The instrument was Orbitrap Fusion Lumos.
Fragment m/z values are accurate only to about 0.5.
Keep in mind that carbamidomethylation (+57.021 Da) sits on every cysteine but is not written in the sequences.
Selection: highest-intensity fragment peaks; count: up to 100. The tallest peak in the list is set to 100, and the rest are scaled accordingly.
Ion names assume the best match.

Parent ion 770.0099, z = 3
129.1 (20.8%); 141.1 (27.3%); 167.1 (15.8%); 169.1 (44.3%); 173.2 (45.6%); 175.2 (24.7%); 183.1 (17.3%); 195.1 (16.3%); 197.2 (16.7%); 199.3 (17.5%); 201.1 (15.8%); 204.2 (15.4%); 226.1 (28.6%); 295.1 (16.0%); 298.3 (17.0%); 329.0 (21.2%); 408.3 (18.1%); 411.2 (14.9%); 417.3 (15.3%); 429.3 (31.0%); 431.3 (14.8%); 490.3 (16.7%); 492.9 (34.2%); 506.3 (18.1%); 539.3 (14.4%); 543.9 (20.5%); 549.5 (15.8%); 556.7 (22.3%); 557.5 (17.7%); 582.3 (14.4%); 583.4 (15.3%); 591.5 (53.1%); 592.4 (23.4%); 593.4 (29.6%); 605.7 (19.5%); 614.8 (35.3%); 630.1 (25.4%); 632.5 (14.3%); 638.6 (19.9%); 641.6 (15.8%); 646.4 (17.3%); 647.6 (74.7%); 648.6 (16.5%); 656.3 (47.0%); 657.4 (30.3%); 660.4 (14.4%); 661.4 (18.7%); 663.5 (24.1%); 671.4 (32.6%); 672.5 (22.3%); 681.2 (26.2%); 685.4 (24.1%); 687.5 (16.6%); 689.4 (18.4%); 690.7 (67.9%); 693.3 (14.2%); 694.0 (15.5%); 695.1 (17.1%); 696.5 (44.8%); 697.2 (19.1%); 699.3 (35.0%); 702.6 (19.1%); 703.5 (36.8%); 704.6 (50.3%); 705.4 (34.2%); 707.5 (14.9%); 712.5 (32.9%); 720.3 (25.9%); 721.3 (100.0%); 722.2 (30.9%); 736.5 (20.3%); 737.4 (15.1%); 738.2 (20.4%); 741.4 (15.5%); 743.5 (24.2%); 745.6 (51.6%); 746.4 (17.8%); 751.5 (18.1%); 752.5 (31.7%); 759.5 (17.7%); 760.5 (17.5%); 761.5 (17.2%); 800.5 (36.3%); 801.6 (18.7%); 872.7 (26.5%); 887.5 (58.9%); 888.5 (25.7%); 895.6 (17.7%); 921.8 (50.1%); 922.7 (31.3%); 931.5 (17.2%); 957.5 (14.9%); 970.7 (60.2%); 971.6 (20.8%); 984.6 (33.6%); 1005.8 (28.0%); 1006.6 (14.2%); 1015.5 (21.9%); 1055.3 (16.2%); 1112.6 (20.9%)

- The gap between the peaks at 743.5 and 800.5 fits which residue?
  Gap of 57.0 observed, consistent with residue mass 57.0 for glycine (G).

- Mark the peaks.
  y1 +R = 175.2 | y3 +QQ = 431.3 | y5 +PQ = 656.3 | y6 +S = 743.5 | y7 +G = 800.5 | y8 +S = 887.5 | y9 +Q = 1015.5 | y10 +P = 1112.6 | y10^2 = 556.7 | y13^2 +PLS[Phospho] = 745.6 | b4 = 506.3 | b11^2 = 647.6 | y11-98^2 = 591.5 | b2-98 = 183.1 | b4-98 = 408.3 | b6-98 = 593.4 | b7-98 = 721.3 | b9-98 = 931.5 | b7-98 isotope = 722.2 | y7 isotope = 801.6 | y8 isotope = 888.5

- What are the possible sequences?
  LS[Phospho]PQGQQPLS[Phospho]PQSGSPQQQR
Match probability: 0.99
Could also be: none

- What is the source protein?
  Synapsin-3 (SYN3, O14994), residues 461 to 480.

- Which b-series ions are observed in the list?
  b4 and b11.

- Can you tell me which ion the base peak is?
  m/z 721.3 is identified as b7-98, representing the first 7 residues (LSPQGQQ), charge 1+ after loss of phosphoric acid.